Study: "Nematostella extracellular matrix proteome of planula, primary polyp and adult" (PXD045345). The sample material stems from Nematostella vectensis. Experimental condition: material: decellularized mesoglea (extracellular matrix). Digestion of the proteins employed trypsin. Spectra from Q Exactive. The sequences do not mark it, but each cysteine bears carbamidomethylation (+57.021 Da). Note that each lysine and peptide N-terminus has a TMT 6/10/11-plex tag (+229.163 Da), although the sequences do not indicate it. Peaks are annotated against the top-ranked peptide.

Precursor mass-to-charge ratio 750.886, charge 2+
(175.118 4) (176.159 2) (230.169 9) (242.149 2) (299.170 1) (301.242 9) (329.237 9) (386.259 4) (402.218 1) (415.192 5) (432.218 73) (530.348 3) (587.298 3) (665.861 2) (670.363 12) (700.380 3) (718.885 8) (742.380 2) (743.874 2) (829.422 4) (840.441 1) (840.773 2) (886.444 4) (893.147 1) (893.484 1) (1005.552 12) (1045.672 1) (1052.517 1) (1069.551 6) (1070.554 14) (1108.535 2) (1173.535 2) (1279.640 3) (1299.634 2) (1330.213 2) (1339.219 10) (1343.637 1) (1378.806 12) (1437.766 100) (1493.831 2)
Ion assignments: y(1) = 175.118 | tag ion = 230.169 | a(1) = 301.242 | b(1) = 329.237 | b(2) = 386.259 | y(4)-NH3 = 415.192 | y(4) = 432.218 | precursor-CH4SO++ = 718.885 | b(9)-CH4SO = 1005.552 | b(9) = 1069.551 | y(12)-CH4SO = 1108.535
Top hit: VGPM[Oxidation]GPIGDP[Oxidation]GSR, unlikely
Precursor neutral mass: 1499.757 Da